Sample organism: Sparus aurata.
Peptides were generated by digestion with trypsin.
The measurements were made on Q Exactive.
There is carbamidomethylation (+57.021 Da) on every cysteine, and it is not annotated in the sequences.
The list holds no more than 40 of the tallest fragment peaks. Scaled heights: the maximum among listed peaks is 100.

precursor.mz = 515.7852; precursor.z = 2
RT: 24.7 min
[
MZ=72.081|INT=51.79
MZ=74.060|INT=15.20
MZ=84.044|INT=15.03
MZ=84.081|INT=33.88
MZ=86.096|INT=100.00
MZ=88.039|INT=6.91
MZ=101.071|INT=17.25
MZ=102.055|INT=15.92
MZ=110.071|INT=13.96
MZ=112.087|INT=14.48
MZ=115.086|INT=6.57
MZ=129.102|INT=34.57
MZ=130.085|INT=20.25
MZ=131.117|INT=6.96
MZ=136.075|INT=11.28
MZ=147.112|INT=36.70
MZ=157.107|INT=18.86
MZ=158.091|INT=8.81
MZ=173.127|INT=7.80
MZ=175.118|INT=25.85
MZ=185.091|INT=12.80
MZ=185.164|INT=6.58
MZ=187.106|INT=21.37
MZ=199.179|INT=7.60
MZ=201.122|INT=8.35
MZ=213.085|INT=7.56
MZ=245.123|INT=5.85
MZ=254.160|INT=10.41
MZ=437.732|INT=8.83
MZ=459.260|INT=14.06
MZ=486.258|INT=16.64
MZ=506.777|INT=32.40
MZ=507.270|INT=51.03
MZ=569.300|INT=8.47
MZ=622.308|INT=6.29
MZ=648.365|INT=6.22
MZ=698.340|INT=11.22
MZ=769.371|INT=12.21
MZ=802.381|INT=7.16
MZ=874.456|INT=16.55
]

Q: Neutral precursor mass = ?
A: In daltons, 1029.556, from (m/z − 1.00728) × 2.

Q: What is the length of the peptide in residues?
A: The peptide is 9 residues long.

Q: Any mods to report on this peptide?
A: Negative.

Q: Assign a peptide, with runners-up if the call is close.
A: RPEVSLSSR
Estimated confidence: confident

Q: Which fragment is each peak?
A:
- imm. L/I, 86.096
- imm. V, 72.081
- parent-17^2+, 507.270
- parent-18^2+, 506.777
- y1, 175.118
- internal VS, 187.106
- y1-18, 157.107
- y8, 874.456
- imm. E, 102.055
- imm. E-18, 84.044
- imm. R-17, 112.087
- b2, 254.160
- y8^2+, 437.732
- y1-17, 158.091
- b5, 569.300
- internal SL, 201.122
- internal SL-28, 173.127
- y6, 648.365
- y2-17, 245.123

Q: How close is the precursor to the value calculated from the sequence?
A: The theoretical m/z is 515.7856, which gives an error of -0.8 ppm.

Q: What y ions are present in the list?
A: y1, y6 and y8.